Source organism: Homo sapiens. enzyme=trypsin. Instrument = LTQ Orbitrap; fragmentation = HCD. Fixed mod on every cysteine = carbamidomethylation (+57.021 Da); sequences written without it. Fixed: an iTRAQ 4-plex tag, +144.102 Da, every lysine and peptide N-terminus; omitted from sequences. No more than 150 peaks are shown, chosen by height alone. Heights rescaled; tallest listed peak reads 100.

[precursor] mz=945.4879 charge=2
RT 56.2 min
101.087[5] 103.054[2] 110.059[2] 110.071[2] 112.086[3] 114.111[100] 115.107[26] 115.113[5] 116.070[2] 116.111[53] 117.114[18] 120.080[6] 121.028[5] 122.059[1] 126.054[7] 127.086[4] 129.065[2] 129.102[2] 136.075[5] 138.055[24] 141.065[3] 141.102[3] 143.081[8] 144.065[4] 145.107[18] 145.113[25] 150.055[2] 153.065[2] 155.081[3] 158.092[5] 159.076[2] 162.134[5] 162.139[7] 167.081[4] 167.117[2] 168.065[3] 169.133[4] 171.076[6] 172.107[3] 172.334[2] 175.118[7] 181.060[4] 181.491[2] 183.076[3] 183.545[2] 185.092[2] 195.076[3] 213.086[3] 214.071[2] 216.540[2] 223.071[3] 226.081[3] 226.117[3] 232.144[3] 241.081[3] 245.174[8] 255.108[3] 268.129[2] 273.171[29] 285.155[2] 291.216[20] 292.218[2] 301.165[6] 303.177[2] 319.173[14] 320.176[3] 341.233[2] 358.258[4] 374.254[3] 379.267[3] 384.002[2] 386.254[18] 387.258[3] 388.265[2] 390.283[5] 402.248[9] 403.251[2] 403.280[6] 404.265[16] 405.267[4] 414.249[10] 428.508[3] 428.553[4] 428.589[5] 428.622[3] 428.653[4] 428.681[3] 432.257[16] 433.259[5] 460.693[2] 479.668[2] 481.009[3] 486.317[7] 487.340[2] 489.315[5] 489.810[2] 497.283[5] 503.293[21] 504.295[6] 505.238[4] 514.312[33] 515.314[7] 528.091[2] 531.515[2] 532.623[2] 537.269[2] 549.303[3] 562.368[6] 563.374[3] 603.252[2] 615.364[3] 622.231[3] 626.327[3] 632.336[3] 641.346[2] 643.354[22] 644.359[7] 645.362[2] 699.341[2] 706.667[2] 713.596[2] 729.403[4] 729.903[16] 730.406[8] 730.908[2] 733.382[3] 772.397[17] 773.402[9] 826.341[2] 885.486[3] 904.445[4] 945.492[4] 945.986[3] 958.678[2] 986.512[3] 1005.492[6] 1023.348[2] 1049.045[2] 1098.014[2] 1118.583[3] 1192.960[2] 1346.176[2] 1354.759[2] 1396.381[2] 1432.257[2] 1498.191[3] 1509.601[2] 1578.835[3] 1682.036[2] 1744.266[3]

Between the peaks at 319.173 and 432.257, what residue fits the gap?
Gap: 113.084 | Match: leucine or isoleucine (L/I) | Residue mass: 113.084

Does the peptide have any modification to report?
Modifications to report: none.

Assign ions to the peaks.
175.118 y1 +R | 232.144 y2 +G | 319.173 y3 +S | 432.257 y4 +L | 503.293 y5 +A | 632.336 y6 +E | 733.382 y7 +T | 904.445 y9 +GN | 1005.492 y10 +T | 1118.583 y11 +I | 273.171 b1 +Q | 386.254 b2 +I | 514.312 b3 +Q | 643.354 b4 +E | 772.397 b5 +E | 885.486 b6 +I | 986.512 b7 +T | 158.092 y1-NH3 | 301.165 y3-H2O | 414.249 y4-H2O | 497.283 b3-NH3 | 626.327 b4-NH3 | 245.174 a1 | 358.258 a2 | 486.317 a3 | 945.492 precursor²⁺ | 141.065 internal-TG-H2O | 159.076 internal-TG | 112.086 immonium R-NH3 | 114.111 tag reporter | 115.107 tag reporter | 115.113 tag reporter | 116.111 tag reporter | 117.114 tag reporter | 320.176 y3+i | 387.258 b2+i | 433.259 y4+i | 504.295 y5+i | 515.314 b3+i | 644.359 b4+i | 645.362 b4+2i | 773.402 b5+i | 945.986 precursor²⁺+i

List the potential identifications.
1. QIQEEITGNTEALSGR [firm]

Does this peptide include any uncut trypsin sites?
No missed sites.